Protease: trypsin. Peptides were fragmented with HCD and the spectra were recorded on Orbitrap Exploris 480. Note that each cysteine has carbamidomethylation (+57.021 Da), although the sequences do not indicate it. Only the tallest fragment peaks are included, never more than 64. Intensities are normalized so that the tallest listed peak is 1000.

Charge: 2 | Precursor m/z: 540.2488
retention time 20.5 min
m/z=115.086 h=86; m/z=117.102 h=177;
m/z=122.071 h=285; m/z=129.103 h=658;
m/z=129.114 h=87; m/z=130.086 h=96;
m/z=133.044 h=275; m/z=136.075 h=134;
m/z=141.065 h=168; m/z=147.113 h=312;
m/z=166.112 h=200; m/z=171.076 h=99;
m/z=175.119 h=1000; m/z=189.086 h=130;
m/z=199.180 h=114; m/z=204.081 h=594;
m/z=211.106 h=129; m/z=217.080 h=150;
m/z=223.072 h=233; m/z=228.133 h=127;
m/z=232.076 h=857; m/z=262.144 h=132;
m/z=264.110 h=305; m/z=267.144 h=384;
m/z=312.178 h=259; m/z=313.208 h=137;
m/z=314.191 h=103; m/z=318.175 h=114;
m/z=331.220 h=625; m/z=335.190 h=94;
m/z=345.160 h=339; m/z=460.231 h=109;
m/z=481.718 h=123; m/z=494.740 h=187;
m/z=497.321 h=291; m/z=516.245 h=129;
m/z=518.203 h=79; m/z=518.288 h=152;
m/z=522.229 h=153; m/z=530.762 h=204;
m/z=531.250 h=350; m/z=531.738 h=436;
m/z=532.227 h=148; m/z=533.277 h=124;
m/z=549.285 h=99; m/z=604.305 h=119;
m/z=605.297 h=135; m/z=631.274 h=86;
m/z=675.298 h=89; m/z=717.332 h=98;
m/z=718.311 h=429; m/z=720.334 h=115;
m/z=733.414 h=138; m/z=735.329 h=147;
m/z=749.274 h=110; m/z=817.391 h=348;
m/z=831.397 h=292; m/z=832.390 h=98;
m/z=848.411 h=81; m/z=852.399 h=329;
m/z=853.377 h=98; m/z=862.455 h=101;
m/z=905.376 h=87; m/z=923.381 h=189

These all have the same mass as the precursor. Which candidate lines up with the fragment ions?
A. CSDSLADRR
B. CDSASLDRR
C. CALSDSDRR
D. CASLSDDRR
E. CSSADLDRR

CALSDSDRR, candidate C. Matched b and y ions: 5 for A, 5 for B, 11 for C, 7 for D and 5 for E.

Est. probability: 0.99
Matched peaks: 175.119 (y(1)), 232.076 (b(2)), 331.220 (y(2)), 204.081 (a(2)), 531.738 (p-NH3^2+), 718.311 (y(6)-NH3), 267.144 (y(4)^2+), 531.250 (p-H2O^2+), 345.160 (b(3)), 831.397 (y(7)-NH3), 133.044 (a(1)), 735.329 (y(6)), 313.208 (y(2)-H2O), 516.245 (y(4)-NH3), 533.277 (y(4)), 749.274 (b(7)), 460.231 (y(8)^2+), 314.191 (y(2)-NH3), 717.332 (y(6)-H2O), 129.114 (R immonium), 905.376 (b(8)), 631.274 (y(5)-NH3), 848.411 (y(7))